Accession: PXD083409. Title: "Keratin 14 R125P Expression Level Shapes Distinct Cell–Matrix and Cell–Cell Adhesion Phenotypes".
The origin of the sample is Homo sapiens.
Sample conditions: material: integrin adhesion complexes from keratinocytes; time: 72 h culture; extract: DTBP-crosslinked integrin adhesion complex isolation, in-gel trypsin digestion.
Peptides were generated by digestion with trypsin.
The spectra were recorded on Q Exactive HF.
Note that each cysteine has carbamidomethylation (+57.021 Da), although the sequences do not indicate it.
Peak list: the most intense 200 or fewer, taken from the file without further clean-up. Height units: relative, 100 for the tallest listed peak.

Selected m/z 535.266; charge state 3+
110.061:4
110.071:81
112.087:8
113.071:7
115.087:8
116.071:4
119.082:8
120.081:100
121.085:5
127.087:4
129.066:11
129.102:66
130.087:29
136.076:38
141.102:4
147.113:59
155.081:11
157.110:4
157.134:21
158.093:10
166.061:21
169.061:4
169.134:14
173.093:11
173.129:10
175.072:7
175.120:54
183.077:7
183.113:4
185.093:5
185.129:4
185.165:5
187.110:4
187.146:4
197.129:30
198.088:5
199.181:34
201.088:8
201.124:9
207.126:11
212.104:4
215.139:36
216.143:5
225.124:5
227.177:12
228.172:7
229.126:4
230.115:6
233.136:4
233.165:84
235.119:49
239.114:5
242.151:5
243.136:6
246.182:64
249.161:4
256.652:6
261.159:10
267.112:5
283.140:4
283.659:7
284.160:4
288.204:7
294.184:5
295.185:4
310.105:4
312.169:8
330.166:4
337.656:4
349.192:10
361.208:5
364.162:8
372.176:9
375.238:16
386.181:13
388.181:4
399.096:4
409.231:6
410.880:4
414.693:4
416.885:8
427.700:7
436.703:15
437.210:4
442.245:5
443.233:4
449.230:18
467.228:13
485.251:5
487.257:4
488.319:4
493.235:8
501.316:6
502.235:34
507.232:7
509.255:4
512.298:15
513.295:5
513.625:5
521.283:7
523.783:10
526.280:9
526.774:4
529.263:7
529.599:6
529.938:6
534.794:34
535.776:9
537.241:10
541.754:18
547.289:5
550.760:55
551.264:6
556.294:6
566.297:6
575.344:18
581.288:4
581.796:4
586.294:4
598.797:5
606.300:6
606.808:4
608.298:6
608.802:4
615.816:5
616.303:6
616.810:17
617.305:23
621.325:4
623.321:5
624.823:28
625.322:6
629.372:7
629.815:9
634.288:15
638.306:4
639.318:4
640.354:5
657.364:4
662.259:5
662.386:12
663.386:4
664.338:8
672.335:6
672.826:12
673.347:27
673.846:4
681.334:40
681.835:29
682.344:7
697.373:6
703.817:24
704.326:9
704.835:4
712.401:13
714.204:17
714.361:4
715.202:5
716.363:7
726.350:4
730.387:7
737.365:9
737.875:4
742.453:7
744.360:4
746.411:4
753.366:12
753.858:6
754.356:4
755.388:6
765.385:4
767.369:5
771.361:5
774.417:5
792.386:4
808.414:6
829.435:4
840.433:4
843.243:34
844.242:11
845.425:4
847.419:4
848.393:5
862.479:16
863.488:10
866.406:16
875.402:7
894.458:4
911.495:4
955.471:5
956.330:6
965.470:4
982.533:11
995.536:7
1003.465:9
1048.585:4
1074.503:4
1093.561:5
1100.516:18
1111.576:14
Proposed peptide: EIEADRSYQHSLR, probability 0.85 / something unlisted, probability 0.15
Modified residues: none
Formula: C67H106N22O24
Bonds covered: 9 of 12
Stretches of unproven order: E1-I2, R6-Y8
Peaks accounted for: 175.120 is y1; 288.204 is y2; 375.238 is y3; 512.298 is y4; 256.652 is y4^2; 640.354 is y5; 523.783 is y8^2; 581.288 is y9^2; 616.810 is y10^2; 681.334 is y11^2; 243.136 is b2; 372.176 is b3; 157.110 is y1-18; 158.093 is y1-17; 623.321 is y5-17; 312.169 is y5-17^2; 608.298 is y10-17^2; 672.335 is y11-18^2; 672.826 is y11-17^2; 225.124 is b2-18; 1074.503 is b9-18; 215.139 is a2; 529.263 is p-18^3; 110.071 is H immonium; 112.087 is R-17 immonium; 136.076 is Y immonium; 216.143 is a2 isotope; 529.599 is p-18^3 isotope; 529.938 is p-18^3 2nd isotope; 608.802 is y10-17^2 isotope; 681.835 is y11^2 isotope